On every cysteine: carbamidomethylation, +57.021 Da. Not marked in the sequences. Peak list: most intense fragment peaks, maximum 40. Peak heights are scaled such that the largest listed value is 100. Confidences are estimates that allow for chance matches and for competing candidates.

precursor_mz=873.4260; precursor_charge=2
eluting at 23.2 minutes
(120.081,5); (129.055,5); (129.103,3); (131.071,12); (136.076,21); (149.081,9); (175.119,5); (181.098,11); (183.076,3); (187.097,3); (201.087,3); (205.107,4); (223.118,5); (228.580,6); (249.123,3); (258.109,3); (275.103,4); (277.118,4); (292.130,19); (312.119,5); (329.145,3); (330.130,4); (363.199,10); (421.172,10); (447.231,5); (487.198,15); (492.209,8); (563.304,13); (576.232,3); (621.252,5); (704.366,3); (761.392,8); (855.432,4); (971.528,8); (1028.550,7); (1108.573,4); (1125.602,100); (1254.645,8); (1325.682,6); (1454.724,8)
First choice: YQEAEPGPLGSAVGSQR
P(correct): 0.99
Modified residues: none | Precursor mass error: -0.3 ppm | Bonds covered: 10 of 16 | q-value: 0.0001 | From protein: Splicing regulator ARVCF (ARVCF, O00192) | Position in protein: 592-608
Labelled peaks: y12 = 1125.602, imm. Y = 136.076, b2 = 292.130, y12²⁺ = 563.304, b3 = 421.172, y13 = 1254.645, y10 = 971.528, y15 = 1454.724, b4 = 492.209, y8 = 761.392, y11 = 1028.550, y14 = 1325.682, y1 = 175.119, internal EAE-H2O = 312.119, y4 = 447.231, b5 = 621.252, b2-NH3 = 275.103, y12-NH3 = 1108.573, internal EAE = 330.130, y7 = 704.366, internal QE = 258.109, internal QEA = 329.145, internal EA = 201.087, internal EA-H2O = 183.076

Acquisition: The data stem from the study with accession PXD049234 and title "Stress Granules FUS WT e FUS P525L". The sample originates from Homo sapiens. Conditions of this sample: material: stress granule immunoprecipitate; genotype: FUS wild type; treatment: anti-GFP pull-down (GFP-G3BP1); stress: sodium arsenite 0.5 mM. Proteolysis was carried out with trypsin. Data were collected with HCD fragmentation on Orbitrap Exploris 480.